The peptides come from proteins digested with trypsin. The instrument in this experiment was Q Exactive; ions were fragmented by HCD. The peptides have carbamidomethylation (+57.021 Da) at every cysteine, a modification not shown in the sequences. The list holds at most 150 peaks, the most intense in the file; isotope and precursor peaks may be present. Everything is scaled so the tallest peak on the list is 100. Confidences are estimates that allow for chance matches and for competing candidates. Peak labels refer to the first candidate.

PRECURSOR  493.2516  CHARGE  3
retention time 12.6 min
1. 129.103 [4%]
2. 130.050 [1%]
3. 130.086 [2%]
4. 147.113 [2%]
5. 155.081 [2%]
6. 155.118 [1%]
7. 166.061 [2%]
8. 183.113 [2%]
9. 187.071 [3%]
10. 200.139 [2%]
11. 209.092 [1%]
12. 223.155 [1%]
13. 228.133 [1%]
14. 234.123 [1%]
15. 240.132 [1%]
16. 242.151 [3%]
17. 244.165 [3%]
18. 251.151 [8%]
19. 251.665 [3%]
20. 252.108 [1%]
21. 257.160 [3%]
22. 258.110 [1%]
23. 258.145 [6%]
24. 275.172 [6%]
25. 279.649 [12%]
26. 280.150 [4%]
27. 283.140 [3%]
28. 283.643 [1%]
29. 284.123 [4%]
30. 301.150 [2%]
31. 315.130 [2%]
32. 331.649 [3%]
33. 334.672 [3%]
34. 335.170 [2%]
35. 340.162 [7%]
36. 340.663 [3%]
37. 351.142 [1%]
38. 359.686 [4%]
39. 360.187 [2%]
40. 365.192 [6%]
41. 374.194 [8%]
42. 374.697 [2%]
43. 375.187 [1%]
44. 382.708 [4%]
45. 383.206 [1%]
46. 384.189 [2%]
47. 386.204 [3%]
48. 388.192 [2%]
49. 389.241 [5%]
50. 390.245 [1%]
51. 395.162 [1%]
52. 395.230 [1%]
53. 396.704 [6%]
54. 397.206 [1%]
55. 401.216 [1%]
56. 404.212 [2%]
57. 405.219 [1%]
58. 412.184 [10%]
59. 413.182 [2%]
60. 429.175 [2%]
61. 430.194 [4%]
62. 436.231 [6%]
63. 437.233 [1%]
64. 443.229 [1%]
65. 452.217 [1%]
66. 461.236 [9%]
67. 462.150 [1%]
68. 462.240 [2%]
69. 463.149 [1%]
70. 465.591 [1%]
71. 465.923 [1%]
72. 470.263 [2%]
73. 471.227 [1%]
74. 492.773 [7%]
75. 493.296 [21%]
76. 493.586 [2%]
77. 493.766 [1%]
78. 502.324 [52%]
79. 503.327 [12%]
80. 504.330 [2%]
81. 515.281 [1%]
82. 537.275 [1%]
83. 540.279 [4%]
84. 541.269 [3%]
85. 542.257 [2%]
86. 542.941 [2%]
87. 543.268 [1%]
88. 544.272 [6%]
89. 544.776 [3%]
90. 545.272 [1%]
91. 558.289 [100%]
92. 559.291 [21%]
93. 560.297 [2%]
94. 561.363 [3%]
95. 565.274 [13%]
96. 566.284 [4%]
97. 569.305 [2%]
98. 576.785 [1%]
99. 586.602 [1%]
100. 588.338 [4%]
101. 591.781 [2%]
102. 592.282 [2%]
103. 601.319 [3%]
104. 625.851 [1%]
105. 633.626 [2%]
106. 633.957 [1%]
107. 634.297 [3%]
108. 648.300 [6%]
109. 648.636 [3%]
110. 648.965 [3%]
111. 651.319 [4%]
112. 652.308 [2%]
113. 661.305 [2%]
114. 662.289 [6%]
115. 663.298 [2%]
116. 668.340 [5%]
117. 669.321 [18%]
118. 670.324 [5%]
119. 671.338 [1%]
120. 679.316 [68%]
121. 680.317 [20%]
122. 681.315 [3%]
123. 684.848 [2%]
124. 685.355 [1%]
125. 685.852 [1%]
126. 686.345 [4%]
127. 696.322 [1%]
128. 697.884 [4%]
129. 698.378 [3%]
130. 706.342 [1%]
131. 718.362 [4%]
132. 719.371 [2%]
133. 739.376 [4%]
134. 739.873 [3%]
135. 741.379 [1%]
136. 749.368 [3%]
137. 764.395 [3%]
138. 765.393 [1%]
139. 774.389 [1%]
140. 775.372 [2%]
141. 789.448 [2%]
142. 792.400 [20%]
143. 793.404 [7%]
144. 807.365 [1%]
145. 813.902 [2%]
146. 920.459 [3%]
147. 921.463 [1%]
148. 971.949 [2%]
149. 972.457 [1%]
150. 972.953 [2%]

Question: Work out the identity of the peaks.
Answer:
147.113  y1 +K
275.172  y2 +Q
404.212  y3 +E
461.236  y4 +G
558.289  y5 +P
279.649  y5^2+
686.345  y6 +Q
251.151  b2 +IH
365.192  b3 +N
436.231  b4 +A
565.274  b5 +E
283.140  b5^2+
679.316  b6 +N
340.162  b6^2+
792.400  b7 +I
396.704  b7^2+
920.459  b8 +Q
129.103  y1-18
130.086  y1-17
257.160  y2-18
258.145  y2-17
386.204  y3-18
443.229  y4-18
540.279  y5-18
668.340  y6-18
669.321  y6-17
334.672  y6-18^2+
661.305  b6-18
662.289  b6-17
331.649  b6-17^2+
774.389  b7-18
775.372  b7-17
388.192  b7-17^2+
452.217  b8-17^2+
223.155  a2
537.275  a5
651.319  a6
739.376  precursor^2+
155.081  int. PG
187.071  int. GE
200.139  int. NI-28
228.133  int. NI
242.151  int. IQ
252.108  int. HN
258.110  int. EQ
284.123  int. PGE
315.130  int. NAE
412.184  int. QPGE
429.175  int. NAEN
280.150  y5^2+ isotope
283.643  b5^2+ isotope
335.170  y6-18^2+ isotope
340.663  b6^2+ isotope
397.206  b7^2+ isotope
405.219  y3 isotope
437.233  b4 isotope
462.240  y4 isotope
559.291  y5 isotope
560.297  y5 2nd isotope
663.298  b6-17 isotope
670.324  y6-17 isotope
680.317  b6 isotope
681.315  b6 2nd isotope
739.873  precursor^2+ isotope
793.404  b7 isotope
921.463  b8 isotope

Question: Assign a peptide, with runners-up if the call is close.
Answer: IHNAENIQPGEQK
Probability correct: 99%
Also possible: none close